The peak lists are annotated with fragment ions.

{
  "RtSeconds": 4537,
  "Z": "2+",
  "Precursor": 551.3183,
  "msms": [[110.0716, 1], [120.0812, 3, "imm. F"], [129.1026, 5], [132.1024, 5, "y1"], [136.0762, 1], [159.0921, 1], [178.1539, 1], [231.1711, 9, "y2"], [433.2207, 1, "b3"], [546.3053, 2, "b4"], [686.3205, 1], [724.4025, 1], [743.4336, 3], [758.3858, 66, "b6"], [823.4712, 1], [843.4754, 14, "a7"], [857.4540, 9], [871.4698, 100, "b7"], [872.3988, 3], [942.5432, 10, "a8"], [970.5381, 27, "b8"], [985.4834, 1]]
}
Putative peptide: FERIPDIVL
Estimated confidence: 0.99
Modified residues: none; Formula: C52H84N12O14; Bond coverage: 5 of 8; From protein: Alkyldihydroxyacetonephosphate synthase, peroxisomal (AGPS, O00116); Protein positions: 202-210; Neutral mass: 1100.622 Da; Stretches of unproven order: F1-R3, P5-D6

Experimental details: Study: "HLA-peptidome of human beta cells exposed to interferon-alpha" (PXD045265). Organism(s): Homo sapiens. Conditions of this sample: strain: ECN90 beta-cell line; material: pancreatic beta cells; treatment: interferon-alpha; fraction: even HPLC fractions pool. Undigested sample; no protease applied. The mass spectrometer used for acquisition was Q Exactive HF.